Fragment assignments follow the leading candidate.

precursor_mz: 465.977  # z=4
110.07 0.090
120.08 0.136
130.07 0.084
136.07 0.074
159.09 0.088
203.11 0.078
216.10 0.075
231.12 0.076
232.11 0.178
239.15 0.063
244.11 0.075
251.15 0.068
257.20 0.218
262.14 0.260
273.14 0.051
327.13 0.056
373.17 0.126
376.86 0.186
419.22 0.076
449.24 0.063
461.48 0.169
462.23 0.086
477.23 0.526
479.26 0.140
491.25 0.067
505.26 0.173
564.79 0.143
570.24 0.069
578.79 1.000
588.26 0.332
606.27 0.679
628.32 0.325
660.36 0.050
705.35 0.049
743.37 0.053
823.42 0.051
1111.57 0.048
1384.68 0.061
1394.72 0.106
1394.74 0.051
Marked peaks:
110.07 → immonium H
120.08 → immonium F
136.07 → immonium Y
159.09 → immonium W
216.10 → internal SQ
251.15 → internal HL
262.14 → y2
373.17 → y3-NH3
419.22 → b10(3+)
461.48 → prec-H2O(4+)
462.23 → b11(3+)
477.23 → y4
505.26 → b8(2+)
578.79 → b9(2+)
588.26 → y5-H2O
606.27 → y5
628.32 → b10(2+)
660.36 → b6
705.35 → y6
823.42 → b7
1384.68 → b11
Possible peptides:
* GSKHLHYWFVESQKD: very high, 99%
Modifications: none
Molecular formula: C86H121N23O24
Intensity explained: 71%
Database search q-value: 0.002
Neutral mass: 1859.879 Da

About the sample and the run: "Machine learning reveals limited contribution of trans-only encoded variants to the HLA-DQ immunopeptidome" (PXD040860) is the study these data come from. The sample derives from Homo sapiens. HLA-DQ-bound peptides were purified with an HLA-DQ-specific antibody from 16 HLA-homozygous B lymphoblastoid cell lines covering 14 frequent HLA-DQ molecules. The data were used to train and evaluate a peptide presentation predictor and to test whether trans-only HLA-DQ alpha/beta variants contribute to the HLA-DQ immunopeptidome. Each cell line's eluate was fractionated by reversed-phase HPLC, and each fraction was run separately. Sample conditions: run type: fraction series; strain: IHW09004; material: HLA-homozygous B lymphoblastoid cells; medium: RPMI with 15% fetal bovine serum and sodium pyruvate; extract: HLA-DQ-bound peptides (SPVL3 antibody affinity eluate); fraction: RP-HPLC fraction 20. These are peptides measured without any protease digest. Instrument of acquisition: TripleTOF 5600.